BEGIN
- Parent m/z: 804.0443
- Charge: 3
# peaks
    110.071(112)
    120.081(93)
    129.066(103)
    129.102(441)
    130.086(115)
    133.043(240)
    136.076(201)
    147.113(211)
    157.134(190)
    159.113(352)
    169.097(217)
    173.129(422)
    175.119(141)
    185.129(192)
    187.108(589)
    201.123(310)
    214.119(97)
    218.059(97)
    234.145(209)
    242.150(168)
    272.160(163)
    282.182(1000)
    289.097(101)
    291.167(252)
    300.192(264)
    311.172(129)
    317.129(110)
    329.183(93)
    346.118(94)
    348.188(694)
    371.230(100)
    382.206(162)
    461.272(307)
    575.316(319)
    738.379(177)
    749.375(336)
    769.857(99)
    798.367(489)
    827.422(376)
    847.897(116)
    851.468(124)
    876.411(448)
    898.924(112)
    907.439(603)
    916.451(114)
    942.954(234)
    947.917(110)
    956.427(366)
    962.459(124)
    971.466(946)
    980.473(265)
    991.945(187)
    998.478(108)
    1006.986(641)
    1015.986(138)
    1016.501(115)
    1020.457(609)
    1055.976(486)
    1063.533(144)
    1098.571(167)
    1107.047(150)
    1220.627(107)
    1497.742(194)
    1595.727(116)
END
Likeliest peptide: VSLAGAC(+57.02)GVGGYGS(+79.97)RSLYNLGGSK
Confidence in the match: uncertain, 55%
Not ruled out: VSLAGAC(+57.02)GVGGYGSRS(+79.97)LYNLGGSK [uncertain, 40%]
These differ only in where the modification sits.
Measured neutral mass: 2409.111 Da
Fragment ions for the first candidate: 129.066 is internal-AG, 129.102 is y1-H2O, 130.086 is y1-NH3, 133.043 is imm(C(cam)), 136.076 is imm(Y), 147.113 is y1, 157.134 is internal-LA-CO, 159.113 is a2, 169.097 is b2-H2O, 173.129 is internal-SL-CO, 185.129 is internal-LA, 187.108 is b2, 201.123 is internal-SL, 214.119 is internal-GVG, 218.059 is internal-C(+57.02)G, 234.145 is y2, 242.150 is internal-LAG, 272.160 is internal-SLA, 282.182 is b3-H2O, 289.097 is internal-GAC(+57.02), 291.167 is y3, 300.192 is b3, 317.129 is internal-C(+57.02)GV, 329.183 is internal-SLAG, 346.118 is internal-GAC(+57.02)G, 348.188 is y4, 371.230 is b4, 461.272 is y5, 575.316 is y6, 738.379 is y7, 749.375 is y15-H3PO4²⁺, 769.857 is y14²⁺, 798.367 is y15²⁺, 827.422 is y17-H3PO4²⁺, 847.897 is y16²⁺, 851.468 is y8, 876.411 is y17²⁺, 907.439 is y18-H3PO4²⁺, 942.954 is y19-H3PO4²⁺, 947.917 is y18-NH3²⁺, 956.427 is y18²⁺, 971.466 is y20-H3PO4²⁺, 991.945 is y19²⁺, 1006.986 is y21-H3PO4²⁺, 1020.457 is y20²⁺, 1055.976 is y21²⁺, 1063.533 is y22-H3PO4²⁺, 1107.047 is y23-H3PO4²⁺, 1497.742 is y15-H3PO4, 1595.727 is y15

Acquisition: Organism of origin: Homo sapiens. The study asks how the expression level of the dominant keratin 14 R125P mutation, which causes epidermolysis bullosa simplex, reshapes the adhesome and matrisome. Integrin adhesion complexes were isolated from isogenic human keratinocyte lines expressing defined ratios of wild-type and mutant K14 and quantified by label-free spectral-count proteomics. Experimental condition: material: integrin adhesion complexes from keratinocytes; time: 72 h culture; extract: DTBP-crosslinked integrin adhesion complex isolation, in-gel trypsin digestion. The sample was digested using trypsin. Acquisition instrument: Q Exactive HF.